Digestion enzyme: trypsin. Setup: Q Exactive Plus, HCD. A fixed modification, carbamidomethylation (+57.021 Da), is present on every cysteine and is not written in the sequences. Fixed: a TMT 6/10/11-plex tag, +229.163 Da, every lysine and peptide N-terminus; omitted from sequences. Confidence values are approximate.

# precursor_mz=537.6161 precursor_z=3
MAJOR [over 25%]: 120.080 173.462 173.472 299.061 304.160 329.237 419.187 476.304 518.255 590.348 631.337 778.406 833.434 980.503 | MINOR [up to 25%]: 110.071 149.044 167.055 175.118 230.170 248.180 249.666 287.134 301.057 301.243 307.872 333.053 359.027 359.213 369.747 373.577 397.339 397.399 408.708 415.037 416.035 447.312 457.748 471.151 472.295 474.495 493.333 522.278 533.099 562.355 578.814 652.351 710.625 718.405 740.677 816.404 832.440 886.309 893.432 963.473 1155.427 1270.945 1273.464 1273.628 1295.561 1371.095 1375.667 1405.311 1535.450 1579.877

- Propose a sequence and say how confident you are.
  VFNQDFIVDER
Probability: 0.99
Lower-ranked matches: none close

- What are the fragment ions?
  y2 304.160, b5 833.434, F immonium 120.080, y4 518.255, b1 329.237, b2 476.304, y5 631.337, y6 778.406, b3 590.348, y3 419.187, b6 980.503, y1 175.118, y7 893.432, b5-NH3 816.404, b4 718.405, b6-NH3 963.473, y2-NH3 287.134, tag ion 230.170, a3 562.355, a1 301.243

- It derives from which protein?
  Mitogen-activated protein kinase (CTHT_0063880, G0SEI6, Chaetomium thermophilum), residues 12 to 22.

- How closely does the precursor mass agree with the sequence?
  The calculated m/z comes out at 537.6174, for an error of -2.4 ppm.

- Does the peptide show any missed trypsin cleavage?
  No missed sites.

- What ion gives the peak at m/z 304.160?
  m/z 304.160, ion y2, the last 2 residues (ER), charge 1+.